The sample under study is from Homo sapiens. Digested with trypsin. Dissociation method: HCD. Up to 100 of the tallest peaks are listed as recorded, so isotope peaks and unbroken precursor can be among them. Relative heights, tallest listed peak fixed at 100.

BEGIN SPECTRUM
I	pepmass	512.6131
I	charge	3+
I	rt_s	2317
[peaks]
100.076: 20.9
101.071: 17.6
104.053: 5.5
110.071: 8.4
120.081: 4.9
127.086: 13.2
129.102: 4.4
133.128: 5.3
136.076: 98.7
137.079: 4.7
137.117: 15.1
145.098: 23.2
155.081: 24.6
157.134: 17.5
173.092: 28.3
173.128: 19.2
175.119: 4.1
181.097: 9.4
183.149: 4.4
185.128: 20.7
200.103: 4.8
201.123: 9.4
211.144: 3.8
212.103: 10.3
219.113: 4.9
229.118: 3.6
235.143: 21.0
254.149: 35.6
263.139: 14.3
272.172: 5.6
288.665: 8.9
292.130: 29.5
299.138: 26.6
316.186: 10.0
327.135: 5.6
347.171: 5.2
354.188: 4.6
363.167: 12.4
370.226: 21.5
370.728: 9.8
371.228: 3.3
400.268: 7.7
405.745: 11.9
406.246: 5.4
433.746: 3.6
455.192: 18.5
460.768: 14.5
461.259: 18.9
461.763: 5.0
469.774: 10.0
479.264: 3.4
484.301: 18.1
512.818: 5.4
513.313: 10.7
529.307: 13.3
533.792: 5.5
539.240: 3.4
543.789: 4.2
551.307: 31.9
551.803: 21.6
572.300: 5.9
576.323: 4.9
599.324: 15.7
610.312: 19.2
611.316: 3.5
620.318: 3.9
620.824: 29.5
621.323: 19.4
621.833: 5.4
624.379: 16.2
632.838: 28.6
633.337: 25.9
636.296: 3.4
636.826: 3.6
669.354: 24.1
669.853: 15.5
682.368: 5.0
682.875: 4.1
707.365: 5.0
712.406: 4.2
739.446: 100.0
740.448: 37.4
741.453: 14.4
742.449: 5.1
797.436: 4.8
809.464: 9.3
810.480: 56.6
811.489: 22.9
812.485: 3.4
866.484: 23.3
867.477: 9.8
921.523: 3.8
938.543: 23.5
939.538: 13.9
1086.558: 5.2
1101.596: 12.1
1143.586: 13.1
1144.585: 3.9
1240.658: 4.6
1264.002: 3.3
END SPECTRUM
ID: ATVYYQAPLEKPR 99%
Modified residues: none; Chemical formula: C71H110N18O20; Theoretical neutral mass: 1534.8144 Da; Error: +2.0 ppm; Matched intensity: 65%; Cleavages seen: 9 of 12; Protein: ATPase family AAA domain-containing protein 2 (ATAD2, Q6PL18); Protein's organism: Homo sapiens; Precursor neutral mass: 1534.817 Da; Residues the ladder does not order: A1-T2, V3-Y4, P8-L9
Marked peaks: immonium Q (101.071); immonium Y (136.076); immonium Y M+1 (137.079); a2 (145.098); b2-H2O (155.081); b2 (173.092); internal TV-CO (173.128); y1 (175.119); internal PL-CO (183.149); internal QA (200.103); internal TV (201.123); internal PL (211.144); internal VY-CO (235.143); b3-H2O (254.149); internal VY (263.139); y2 (272.172); internal YQ (292.130); internal YY-CO (299.138); internal YY (327.135); internal YQA (363.167); y6++ (370.226); y6++ M+1 (370.728); internal LEK (371.228); y3 (400.268); y7++ (405.745); y7++ M+1 (406.246); internal YYQ (455.192); y8-H2O++ (460.768); y8-NH3++ (461.259); y8-NH3++ M+1 (461.763); y8++ (469.774); y4 (529.307); y9++ (551.307); y5-H2O (624.379); b11++ (632.838); b11++ M+1 (633.337); y11++ (682.368); y11++ M+1 (682.875); y6 (739.446); y6 M+1 (740.448); y6 M+2 (741.453); y7 (810.480); y7 M+1 (811.489); y7 M+2 (812.485); y8-NH3 (921.523); y8 (938.543); y8 M+1 (939.538); y9 (1101.596)